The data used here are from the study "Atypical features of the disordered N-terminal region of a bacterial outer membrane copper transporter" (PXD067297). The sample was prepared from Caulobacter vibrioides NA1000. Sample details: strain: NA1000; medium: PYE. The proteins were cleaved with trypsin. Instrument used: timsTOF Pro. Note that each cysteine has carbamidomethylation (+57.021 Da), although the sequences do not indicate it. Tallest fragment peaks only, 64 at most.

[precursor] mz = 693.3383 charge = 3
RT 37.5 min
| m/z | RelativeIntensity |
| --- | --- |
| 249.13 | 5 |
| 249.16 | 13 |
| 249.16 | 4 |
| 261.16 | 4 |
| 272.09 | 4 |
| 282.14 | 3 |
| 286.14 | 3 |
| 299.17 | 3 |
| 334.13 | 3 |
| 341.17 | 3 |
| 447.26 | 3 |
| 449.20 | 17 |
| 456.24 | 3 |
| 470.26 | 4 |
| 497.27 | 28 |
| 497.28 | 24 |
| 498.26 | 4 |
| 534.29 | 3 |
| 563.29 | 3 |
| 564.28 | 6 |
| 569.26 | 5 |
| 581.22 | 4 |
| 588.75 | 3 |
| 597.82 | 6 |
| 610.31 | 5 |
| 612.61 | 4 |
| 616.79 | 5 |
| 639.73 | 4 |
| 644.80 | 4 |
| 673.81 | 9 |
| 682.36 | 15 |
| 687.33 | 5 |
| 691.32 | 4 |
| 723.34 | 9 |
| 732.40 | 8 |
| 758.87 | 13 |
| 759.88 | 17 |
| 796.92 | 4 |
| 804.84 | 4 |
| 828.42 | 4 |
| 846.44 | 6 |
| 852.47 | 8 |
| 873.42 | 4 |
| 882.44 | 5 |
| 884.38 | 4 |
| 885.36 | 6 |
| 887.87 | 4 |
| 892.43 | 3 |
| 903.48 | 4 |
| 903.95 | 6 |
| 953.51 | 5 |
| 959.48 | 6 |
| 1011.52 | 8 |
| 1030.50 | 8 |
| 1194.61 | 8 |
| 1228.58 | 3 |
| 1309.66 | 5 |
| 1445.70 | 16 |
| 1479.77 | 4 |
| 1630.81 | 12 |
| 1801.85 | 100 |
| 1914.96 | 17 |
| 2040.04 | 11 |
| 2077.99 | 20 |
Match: not identified
Measured neutral mass: 2076.993 Da